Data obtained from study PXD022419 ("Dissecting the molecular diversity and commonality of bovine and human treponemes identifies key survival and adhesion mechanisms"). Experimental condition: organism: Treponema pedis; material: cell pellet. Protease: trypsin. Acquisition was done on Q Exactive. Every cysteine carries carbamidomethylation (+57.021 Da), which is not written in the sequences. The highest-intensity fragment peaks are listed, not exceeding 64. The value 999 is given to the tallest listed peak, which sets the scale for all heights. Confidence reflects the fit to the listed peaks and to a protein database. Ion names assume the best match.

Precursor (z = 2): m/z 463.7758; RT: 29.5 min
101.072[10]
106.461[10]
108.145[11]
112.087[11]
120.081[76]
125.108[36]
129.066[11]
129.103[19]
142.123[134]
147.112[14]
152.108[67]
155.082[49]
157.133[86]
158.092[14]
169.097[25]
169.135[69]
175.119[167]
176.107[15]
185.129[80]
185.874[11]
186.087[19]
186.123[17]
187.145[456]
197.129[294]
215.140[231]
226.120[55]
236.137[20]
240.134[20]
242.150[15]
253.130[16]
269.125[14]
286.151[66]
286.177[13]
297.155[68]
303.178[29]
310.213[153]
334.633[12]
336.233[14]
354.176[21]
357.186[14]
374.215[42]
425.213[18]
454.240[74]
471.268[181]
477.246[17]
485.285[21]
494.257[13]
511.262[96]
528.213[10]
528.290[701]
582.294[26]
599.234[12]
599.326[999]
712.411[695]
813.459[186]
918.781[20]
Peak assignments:
599.326: y6
528.290: y5
712.411: y7
187.145: a2
197.129: b2-18
215.140: b2
813.459: y8
471.268: y4
175.119: y1
310.213: b3-18
511.262: y5-17
157.133: internal LA-28
185.129: internal LA
454.240: y4-17
297.155: internal PAQ
286.151: y2-17
226.120: internal AGP
155.082: internal GP
374.215: y3
303.178: y2
582.294: y6-17
169.097: internal PA
354.176: internal GPAQ
236.137: y4^2
242.150: internal LAG
357.186: y3-17
158.092: y1-17
286.177: internal TLA
112.087: immonium R-17
129.066: internal AG
101.072: immonium Q
Rank 1: LTLAGPAQR
Probability correct: 0.99
Other possibilities: nothing close
Modifications: none
Formula: C40H71N13O12
Bonds covered: 8 of 8
Protein match: Coenzyme A disulfide reductase (TPE_2679, S6A585)
Protein positions: 297-305
Neutral mass: 925.537 Da
Stretches of unproven order: none